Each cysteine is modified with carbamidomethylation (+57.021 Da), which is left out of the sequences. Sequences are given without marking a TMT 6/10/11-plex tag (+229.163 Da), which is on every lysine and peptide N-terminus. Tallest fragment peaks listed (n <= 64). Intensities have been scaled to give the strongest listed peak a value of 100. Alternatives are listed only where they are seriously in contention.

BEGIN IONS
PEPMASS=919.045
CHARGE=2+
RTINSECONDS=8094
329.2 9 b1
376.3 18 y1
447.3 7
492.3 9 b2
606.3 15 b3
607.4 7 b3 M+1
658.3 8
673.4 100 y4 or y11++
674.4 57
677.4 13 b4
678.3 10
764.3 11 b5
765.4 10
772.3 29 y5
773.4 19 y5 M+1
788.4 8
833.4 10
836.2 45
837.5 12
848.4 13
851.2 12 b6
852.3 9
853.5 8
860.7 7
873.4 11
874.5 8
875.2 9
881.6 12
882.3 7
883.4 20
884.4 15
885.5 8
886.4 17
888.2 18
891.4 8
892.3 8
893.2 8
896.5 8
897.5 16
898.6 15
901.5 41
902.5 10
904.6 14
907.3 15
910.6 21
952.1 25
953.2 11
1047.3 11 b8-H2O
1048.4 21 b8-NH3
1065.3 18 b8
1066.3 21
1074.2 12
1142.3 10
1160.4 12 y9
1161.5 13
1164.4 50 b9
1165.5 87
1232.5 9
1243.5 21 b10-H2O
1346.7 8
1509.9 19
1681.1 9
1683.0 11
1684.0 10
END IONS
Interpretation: VYNASSTIVPSLK
Probability correct: 0.99
Could also be: n/a
Mods: only the fixed ones; Molecular formula: C78[13C]8H143N17[15N]2O24; Calculated monoisotopic mass: 1836.0762 Da; Cleavages seen: 9 of 12; Taxon: Homo sapiens; Precursor neutral mass: 1836.075 Da

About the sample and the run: The sample derives from Homo sapiens. Experimental condition: run type: fraction series; material: hiPSC-derived pancreatic endocrine cells and adult pancreatic islets (mixed in TMT pool); extract: basic pH reversed-phase peptide fraction. Cleavage enzyme: trypsin. Instrument: Orbitrap Fusion (fragmentation by CID). Fragment tolerance: 0.5 m/z.